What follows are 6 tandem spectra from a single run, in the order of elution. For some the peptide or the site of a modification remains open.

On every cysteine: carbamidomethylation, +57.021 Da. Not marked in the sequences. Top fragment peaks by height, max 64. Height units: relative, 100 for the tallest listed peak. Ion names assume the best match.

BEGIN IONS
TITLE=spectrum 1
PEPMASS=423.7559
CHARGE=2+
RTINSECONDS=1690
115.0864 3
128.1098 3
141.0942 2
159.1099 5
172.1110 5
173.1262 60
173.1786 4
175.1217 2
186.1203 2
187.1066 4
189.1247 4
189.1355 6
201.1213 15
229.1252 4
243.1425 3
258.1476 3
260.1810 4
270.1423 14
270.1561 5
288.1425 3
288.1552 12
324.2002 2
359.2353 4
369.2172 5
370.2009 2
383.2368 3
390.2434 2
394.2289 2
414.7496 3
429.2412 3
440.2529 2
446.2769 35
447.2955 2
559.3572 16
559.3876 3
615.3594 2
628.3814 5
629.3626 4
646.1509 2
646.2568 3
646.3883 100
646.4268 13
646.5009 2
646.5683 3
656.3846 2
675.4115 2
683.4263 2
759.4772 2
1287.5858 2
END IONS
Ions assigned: 175.1217 -> y1, 359.2353 -> y3, 446.2769 -> y4, 559.3572 -> y5, 646.3883 -> y6, 759.4772 -> y7, 201.1213 -> b2, 288.1552 -> b3, 229.1252 -> y2-NH3, 429.2412 -> y4-NH3, 628.3814 -> y6-H2O, 629.3626 -> y6-NH3, 270.1423 -> b3-H2O, 173.1262 -> a2, 414.7496 -> p-H2O++
Top hit: SLSLSLAR (fairly confident, 95%)
Theoretical neutral mass: 845.4971 Da | Precursor mass error: +0.2 ppm | Order not fixed by the main ion series: L6-A7

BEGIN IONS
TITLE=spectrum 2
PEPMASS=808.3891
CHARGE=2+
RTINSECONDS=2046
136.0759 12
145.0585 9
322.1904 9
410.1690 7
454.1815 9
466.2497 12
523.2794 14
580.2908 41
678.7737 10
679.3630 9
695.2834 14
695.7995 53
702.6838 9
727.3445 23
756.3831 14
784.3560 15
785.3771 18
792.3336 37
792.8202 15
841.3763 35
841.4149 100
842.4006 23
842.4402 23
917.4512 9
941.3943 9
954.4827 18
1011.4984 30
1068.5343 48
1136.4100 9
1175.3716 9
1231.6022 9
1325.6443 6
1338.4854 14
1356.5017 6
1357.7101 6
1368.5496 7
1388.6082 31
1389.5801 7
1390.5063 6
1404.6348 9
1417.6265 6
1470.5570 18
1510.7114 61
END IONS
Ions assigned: none made
Top hit: unknown

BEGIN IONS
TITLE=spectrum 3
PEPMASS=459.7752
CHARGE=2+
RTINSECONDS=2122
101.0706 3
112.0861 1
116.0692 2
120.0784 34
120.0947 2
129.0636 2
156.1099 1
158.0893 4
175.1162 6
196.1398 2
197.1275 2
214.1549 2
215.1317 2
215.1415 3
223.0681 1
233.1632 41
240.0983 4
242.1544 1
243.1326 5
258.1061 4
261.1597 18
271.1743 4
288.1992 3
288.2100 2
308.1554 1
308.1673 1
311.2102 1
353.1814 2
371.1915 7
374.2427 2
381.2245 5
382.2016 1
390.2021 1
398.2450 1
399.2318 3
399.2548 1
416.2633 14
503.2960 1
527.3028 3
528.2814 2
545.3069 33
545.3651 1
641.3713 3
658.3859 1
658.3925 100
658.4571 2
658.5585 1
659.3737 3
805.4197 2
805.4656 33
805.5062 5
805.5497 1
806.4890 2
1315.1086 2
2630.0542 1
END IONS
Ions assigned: 175.1162 -> y1, 288.1992 -> y2, 416.2633 -> y3, 545.3069 -> y4, 658.3859 -> y5, 805.4656 -> y6, 261.1597 -> b2, 374.2427 -> b3, 503.2960 -> b4, 158.0893 -> y1-NH3, 271.1743 -> y2-NH3, 399.2318 -> y3-NH3, 527.3028 -> y4-H2O, 528.2814 -> y4-NH3, 641.3713 -> y5-NH3, 233.1632 -> a2, 240.0983 -> int. EQ-H2O, 243.1326 -> int. LE, 258.1061 -> int. EQ, 353.1814 -> int. LEQ-H2O, 371.1915 -> int. LEQ, 390.2021 -> int. FLE, 101.0706 -> imm(Q), 112.0861 -> imm(R-NH3), 120.0784 -> imm(F)
Top hit: LFLEQIR (confident, 99%)
Theoretical neutral mass: 917.5335 Da | Precursor mass error: +2.6 ppm | Order not fixed by the main ion series: none

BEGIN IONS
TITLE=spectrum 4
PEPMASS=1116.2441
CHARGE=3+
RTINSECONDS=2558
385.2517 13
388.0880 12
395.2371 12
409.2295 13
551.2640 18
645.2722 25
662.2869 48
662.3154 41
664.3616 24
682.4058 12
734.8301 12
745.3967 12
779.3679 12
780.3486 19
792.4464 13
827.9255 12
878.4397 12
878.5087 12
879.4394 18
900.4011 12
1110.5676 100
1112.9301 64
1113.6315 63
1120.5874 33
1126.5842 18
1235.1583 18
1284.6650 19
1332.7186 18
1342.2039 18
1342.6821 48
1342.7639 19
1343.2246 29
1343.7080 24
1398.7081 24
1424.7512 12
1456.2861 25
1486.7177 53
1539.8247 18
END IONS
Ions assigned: none made
Top hit: unknown

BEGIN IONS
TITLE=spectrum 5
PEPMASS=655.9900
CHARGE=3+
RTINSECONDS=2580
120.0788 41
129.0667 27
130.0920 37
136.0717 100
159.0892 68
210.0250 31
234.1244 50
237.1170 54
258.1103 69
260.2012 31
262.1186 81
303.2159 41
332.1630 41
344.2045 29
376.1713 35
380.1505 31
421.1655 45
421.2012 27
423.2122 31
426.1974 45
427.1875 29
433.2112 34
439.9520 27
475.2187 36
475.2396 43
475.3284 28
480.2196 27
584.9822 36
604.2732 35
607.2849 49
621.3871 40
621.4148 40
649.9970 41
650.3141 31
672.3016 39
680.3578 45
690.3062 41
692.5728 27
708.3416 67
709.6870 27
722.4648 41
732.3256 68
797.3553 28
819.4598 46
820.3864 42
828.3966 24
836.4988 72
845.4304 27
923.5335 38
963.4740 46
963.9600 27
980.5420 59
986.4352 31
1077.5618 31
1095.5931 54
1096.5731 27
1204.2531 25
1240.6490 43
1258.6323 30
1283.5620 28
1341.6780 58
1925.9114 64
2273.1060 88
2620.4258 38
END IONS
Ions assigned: 260.2012 -> y2, 621.3871 -> y5, 836.4988 -> y7, 923.5335 -> y8, 980.5420 -> y9, 1095.5931 -> y10, 1258.6323 -> y11, 680.3578 -> y12++, 129.0667 -> b2, 258.1103 -> b3, 421.1655 -> b4, 607.2849 -> b6, 986.4352 -> b9, 819.4598 -> y7-NH3, 1077.5618 -> y10-H2O, 1240.6490 -> y11-H2O, 1341.6780 -> y12-H2O, 690.3062 -> b7-H2O, 649.9970 -> p-H2O+++, 650.3141 -> p-NH3+++, 380.1505 -> int. EYS, 120.0788 -> imm(F)
Top hit: AGEYSVTYDGSNTFTILK (confident, 99%)
Theoretical neutral mass: 1964.9367 Da | Precursor mass error: +5.8 ppm | Order not fixed by the main ion series: A1-G2, S5-V6, N12-T13, F14-I16, L17-K18

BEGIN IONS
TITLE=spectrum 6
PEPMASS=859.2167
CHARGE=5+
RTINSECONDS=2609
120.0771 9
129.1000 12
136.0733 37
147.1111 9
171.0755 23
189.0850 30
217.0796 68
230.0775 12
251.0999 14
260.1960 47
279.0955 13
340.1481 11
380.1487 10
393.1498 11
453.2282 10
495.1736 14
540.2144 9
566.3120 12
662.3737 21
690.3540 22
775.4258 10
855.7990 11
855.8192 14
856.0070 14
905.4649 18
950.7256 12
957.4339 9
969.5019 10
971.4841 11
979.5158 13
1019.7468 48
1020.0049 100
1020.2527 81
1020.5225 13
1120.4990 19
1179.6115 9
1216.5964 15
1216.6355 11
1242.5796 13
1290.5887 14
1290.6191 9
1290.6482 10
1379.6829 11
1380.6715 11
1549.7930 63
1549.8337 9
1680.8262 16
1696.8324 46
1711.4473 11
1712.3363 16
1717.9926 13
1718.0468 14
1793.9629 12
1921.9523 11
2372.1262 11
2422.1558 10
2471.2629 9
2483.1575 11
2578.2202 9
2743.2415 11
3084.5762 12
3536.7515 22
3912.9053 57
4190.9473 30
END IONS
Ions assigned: 147.1111 -> y1, 260.1960 -> y2, 662.3737 -> y6, 1216.6355 -> y11, 1379.6829 -> y12, 690.3540 -> y12++, 1549.7930 -> y14, 1696.8324 -> y15, 905.4649 -> y16++, 969.5019 -> y17++, 2372.1262 -> y21, 3084.5762 -> y27, 1712.3363 -> y30++, 3536.7515 -> y31, 3912.9053 -> y34, 4190.9473 -> y36, 217.0796 -> b2, 380.1487 -> b3, 495.1736 -> b4, 2483.1575 -> b21, 2743.2415 -> b23, 2578.2202 -> b22-H2O, 189.0850 -> a2, 855.7990 -> p-NH3^5, 230.0775 -> int. DN, 453.2282 -> int. LMAH, 540.2144 -> int. YDNF, 136.0733 -> imm(Y), 856.0070 -> p-NH3^5 isotope
Top hit: TDYDNFLMAHLINEKDGETFQLM[Oxidation]GLYGREPDLSSDIK (leaning, 80%) or TDYDNFLM[Oxidation]AHLINEKDGETFQLMGLYGREPDLSSDIK (doubtful, 5%)
The site of the modification is ambiguous.

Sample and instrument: Material from Mus musculus was analysed. Sample details: material: urine. Cleaved with trypsin. Mass spectrometer used: TripleTOF 5600.